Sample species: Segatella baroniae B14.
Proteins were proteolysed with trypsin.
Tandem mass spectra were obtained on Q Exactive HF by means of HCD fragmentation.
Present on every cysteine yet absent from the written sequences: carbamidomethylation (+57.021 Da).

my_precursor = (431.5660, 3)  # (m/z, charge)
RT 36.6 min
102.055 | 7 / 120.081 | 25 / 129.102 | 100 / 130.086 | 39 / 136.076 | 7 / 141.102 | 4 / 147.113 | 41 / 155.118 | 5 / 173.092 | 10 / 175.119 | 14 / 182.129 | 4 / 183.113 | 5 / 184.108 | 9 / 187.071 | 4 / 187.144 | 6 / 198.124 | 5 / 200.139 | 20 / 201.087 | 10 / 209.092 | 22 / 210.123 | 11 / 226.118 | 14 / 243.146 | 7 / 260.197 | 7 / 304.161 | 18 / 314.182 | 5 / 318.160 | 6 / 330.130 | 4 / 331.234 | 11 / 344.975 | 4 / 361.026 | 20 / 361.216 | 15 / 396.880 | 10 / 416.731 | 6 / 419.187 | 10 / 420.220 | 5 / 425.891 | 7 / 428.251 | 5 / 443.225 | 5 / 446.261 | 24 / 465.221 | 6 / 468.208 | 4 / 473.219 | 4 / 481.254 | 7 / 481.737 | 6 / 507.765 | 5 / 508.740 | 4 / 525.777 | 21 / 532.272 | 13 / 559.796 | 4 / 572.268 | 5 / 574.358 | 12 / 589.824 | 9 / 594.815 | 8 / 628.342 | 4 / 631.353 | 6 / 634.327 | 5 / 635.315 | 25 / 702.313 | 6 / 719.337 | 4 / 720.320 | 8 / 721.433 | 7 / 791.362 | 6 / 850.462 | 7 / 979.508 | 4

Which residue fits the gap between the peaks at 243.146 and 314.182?
Taking the difference yields 71.036, in agreement with alanine (A), residue mass 71.037.

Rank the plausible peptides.
NKAEEFKDAIK
Certainty: 0.99

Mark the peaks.
147.113 y1, 260.197 y2, 331.234 y3, 446.261 y4, 574.358 y5, 361.216 y6 2+, 850.462 y7, 979.508 y8, 525.777 y9 2+, 589.824 y10 2+, 243.146 b2, 314.182 b3, 443.225 b4, 572.268 b5, 719.337 b6, 481.737 b8 2+, 129.102 y1-H2O, 130.086 y1-NH3, 428.251 y4-H2O, 416.731 y7-H2O 2+, 481.254 y8-H2O 2+, 226.118 b2-NH3, 702.313 b6-NH3, 473.219 b8-NH3 2+, 508.740 b9-NH3 2+, 425.891 parent-NH3 3+, 173.092 AE-CO internal, 187.071 DA internal, 200.139 KA internal, 201.087 AE internal, 330.130 AEE internal, 102.055 imm(E), 120.081 imm(F)

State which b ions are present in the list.
b2, b3, b4, b5, b6 and b8.